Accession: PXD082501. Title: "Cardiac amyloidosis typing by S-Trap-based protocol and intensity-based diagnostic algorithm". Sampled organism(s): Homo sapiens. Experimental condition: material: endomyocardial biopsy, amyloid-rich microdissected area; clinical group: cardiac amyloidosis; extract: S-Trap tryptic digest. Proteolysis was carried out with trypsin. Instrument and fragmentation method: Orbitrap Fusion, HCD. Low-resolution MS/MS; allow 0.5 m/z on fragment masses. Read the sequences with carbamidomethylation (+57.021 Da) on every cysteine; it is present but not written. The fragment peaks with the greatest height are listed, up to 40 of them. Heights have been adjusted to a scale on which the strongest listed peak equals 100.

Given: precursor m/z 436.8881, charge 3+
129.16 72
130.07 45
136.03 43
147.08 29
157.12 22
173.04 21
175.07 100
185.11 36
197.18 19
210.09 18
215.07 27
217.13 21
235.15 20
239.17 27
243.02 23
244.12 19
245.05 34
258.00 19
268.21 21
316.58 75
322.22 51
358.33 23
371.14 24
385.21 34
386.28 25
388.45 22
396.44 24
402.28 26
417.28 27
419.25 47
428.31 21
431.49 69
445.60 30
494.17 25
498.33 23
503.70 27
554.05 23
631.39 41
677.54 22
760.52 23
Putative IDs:
1. RFRGDEEPFR (prob. 99%)
Modified residues: none
Calculated monoisotopic mass: 1307.6371 Da
Precursor mass error: +4.1 ppm
Intensity explained: 41%
Bonds covered: 6 of 9
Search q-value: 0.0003
Organism: Homo sapiens
Measured neutral mass: 1307.642 Da
Assigned peaks: 129.16 is a1, 157.12 is y1-H2O, 175.07 is y1, 210.09 is y3(2+), 316.58 is b5(2+), 322.22 is y2, 385.21 is y9(3+), 402.28 is y3-NH3, 419.25 is y3, 445.60 is b7(2+), 494.17 is b8(2+) or y8-H2O(2+), 503.70 is y8(2+)